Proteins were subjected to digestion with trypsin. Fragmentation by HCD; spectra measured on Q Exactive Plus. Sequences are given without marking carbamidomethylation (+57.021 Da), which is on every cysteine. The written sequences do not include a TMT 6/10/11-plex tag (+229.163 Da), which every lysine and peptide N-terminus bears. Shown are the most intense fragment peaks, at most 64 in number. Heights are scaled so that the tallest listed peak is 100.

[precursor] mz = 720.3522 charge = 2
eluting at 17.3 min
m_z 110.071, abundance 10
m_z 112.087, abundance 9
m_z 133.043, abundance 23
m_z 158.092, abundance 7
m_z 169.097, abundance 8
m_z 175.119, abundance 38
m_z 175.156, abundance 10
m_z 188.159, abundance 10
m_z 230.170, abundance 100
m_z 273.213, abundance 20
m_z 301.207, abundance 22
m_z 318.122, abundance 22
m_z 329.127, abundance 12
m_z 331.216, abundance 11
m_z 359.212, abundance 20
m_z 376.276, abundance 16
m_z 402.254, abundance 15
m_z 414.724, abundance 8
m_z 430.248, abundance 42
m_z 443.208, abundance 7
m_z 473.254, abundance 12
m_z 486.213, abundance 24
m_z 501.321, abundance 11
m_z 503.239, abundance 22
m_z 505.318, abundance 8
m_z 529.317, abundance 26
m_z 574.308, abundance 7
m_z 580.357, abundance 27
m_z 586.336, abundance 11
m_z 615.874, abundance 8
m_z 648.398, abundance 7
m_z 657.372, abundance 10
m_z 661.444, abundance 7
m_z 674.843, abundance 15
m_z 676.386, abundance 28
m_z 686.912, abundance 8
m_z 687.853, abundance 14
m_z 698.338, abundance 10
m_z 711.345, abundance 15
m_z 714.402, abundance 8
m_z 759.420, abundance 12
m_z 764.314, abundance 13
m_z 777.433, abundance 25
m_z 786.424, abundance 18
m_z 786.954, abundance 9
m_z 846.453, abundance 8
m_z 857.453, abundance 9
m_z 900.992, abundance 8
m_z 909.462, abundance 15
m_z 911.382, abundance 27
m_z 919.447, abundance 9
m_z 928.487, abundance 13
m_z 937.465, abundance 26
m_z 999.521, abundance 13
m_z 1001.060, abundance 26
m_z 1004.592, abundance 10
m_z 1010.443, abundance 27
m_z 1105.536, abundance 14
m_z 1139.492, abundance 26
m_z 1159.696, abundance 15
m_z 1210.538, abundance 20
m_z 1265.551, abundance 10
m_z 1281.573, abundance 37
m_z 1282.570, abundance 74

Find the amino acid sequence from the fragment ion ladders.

With m/z 720.3522 and charge 2+, the precursor has a neutral mass of 1438.690 Da.

y-ion ladder, read starting at the C-terminus, from H2O plus a proton (19.018):
y1 175.119: +156.101 = R
y 503.239: +328.120 = a stretch of undetermined residues
y 764.314: +261.075 = possibly C(+57.02) + T, or M(+15.99) + N
y 911.382: +147.068 = F
y 1010.443: +99.061 = V
y 1139.492: +129.049 = E
The last y ion falls 300.21 short of MH+, which corresponds to A with the terminal +229.16

The b series goes from the N-terminus, and its starting value is a proton (1.007):
b1 301.207: +300.200 = A with the terminal +229.16
b2 430.248: +129.041 = E
b3 529.317: +99.069 = V
b4 676.386: +147.069 = F
b5 777.433: +101.047 = T
b6 937.465: +160.032 = C(+57.02)

These steps get as far as AEVFTC[gap 328.120]R, leaving the gaps open.

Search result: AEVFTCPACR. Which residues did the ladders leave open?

PAC(cam) accounts for the 328.120 gap (calc. 328.121).
Peptide mass: 1438.690 Da (calculated).

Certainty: 0.99
Assigned peaks:
y1 175.12
y4 503.24
y6 764.31
y7 911.38
y8 1010.44
y9 1139.49
b1 301.21
b2 430.25
b3 529.32
b4 676.39
b5 777.43
b6 937.47
y1-NH3 158.09
y2-NH3 318.12
y4-NH3 486.21
b5-H2O 759.42
b6-H2O 919.45
a1 273.21
a2 402.25
a3 501.32
a6 909.46
parent-H2O++ 711.35
int PA 169.10
int CPA 329.13
imm R-NH3 112.09
imm C(cam) 133.04
tag ion 230.17
Probable co-eluting peptide: ENLAEAAAPAKEEK (3+, m/z 720.08): y1 376.28, b2 473.25, y2 505.32, b3 586.34, b4 657.37, b6 857.45, b7 928.49